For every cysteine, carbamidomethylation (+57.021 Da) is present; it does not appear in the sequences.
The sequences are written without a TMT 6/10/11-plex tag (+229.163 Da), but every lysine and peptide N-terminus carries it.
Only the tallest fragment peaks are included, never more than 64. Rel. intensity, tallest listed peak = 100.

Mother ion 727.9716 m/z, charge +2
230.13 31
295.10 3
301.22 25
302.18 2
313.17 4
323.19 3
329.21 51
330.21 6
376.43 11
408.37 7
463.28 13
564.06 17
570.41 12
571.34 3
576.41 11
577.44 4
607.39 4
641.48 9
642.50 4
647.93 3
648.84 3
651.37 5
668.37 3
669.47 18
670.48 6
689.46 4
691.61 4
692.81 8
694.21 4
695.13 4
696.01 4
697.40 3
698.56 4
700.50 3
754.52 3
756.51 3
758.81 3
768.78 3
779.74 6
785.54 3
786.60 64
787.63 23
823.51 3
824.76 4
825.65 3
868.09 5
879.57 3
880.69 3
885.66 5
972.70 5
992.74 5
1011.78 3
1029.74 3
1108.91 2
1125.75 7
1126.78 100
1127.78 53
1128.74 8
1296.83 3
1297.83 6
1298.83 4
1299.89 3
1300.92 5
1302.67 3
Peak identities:
376.43 → y1
463.28 → y2
576.41 → y3
689.46 → y4
786.60 → y5
885.66 → y6
972.70 → y7
1029.74 → y8
1126.78 → y9
564.06 → y9++
329.21 → b1
570.41 → b4
669.47 → b5
879.57 → b7
992.74 → b8
1011.78 → y8-H2O
408.37 → b2-H2O
651.37 → b5-H2O
301.22 → a1
641.48 → a5
571.34 → b4 13C
577.44 → y3 13C
670.48 → b5 13C
787.63 → y5 13C
1127.78 → y9 13C
Leading candidate: VPGSVPILSK (99%)
PTMs: only the fixed ones | Formula: C62[13C]8H121N13[15N]2O17 | Theoretical neutral mass: 1453.9274 Da | Share of listed intensity explained: 72% | Cleavages seen: 9 of 9 | Precursor neutral mass: 1453.929 Da

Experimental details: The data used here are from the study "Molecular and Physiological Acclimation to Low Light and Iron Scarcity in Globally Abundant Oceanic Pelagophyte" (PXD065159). This sample is of Pelagomonas calceolata origin. The study examines how the marine pelagophyte Pelagomonas calceolata acclimates to combined iron and light limitation. Cultures grown at high or low light and iron replete, deplete, or iron-resupplied were sampled at day and night for TMT-labelled proteomics, pooled into five TMT 10-plex sets with internal reference channels and fractionated by high-pH chromatography. Cell pellets lysed, proteins reduced, alkylated, trypsin digested, C18 desalted, TMT10plex labelled with pooled reference channels, five sets fractionated by high-pH C18 and analysed on an LTQ Orbitrap Velos. Peptides were generated by digestion with trypsin. Setup: LTQ Orbitrap Velos, CID. Fragment tolerance: 0.5 m/z.